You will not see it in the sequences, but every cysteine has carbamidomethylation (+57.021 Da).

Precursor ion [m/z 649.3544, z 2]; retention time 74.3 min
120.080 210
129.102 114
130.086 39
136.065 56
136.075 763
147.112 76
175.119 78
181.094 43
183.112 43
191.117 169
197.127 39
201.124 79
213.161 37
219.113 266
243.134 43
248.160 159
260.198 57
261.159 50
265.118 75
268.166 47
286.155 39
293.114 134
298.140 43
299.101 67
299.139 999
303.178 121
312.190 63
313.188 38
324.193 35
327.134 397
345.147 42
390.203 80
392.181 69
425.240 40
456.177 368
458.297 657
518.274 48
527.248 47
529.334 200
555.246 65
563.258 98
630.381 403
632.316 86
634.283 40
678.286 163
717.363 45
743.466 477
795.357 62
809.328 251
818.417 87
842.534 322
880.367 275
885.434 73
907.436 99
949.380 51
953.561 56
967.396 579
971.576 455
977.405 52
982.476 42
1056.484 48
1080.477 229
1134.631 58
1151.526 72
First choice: YYEVLTAPITK, 99%
PTMs: none
Share of listed intensity explained: 60%
Bonds covered: 9 of 10
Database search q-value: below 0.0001
Protein match: Pyridine nucleotide-disulfide oxidoreductase domain-containing protein 2 (PYROXD2, Q8N2H3)
Organism: Homo sapiens
Precursor neutral mass: 1296.694 Da
Fragment assignments: 129.102: y1-H2O; 130.086: y1-NH3; 136.075: immonium Y; 147.112: y1; 213.161: int(VL); 248.160: y2; 265.118: int(YE-CO); 293.114: int(YE); 299.139: a2; 312.190: int(PIT); 327.134: b2; 392.181: int(YEV); 456.177: b3; 458.297: y4; 527.248: a4; 529.334: y5; 555.246: b4; 630.381: y6; 743.466: y7; 842.534: y8; 953.561: y9-H2O; 971.576: y9; 1134.631: y10
Probably co-isolated: FALSAMDMEQR, charge 2, m/z 649.80; its peaks: 175.119: y1; 219.113: b2; 303.178: y2; 563.258: y4; 678.286: y5; 809.328: y6; 880.367: y7; 967.396: y8; 1080.477: y9; 1151.526: y10

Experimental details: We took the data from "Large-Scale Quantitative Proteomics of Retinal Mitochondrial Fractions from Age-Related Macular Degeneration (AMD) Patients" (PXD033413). The sample is from Homo sapiens. Experimental condition: material: retinal pigment epithelium, organelle-enriched fraction; clinical group: early AMD (Minnesota Grading System stage 2). Proteolysis was carried out with trypsin. The instrument was Orbitrap Fusion Lumos.